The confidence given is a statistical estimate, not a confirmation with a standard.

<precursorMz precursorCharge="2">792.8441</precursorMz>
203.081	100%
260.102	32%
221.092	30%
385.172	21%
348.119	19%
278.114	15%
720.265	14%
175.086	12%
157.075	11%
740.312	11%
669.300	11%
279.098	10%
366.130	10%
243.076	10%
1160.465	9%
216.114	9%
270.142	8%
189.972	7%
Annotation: 203.081 = b2 +AM; 1160.465 = b10
Candidate sequences:
* AMDGYFNLTM(ox)SYR	50%
* AM(ox)DGYFNLTMSYR	5%

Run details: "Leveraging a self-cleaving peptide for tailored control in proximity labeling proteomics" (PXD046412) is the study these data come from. In terms of species, the sample is from Homo sapiens. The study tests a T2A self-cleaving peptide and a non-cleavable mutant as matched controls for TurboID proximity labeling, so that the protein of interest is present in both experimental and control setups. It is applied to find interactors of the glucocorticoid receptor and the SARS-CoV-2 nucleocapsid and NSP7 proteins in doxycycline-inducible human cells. Sample details: material: cells; extract: streptavidin pull-down of biotinylated proteins. enzyme=trypsin. Instrument for these spectra: Q Exactive HF. Fragments with a clear isotope pattern were recalculated as singly charged ions.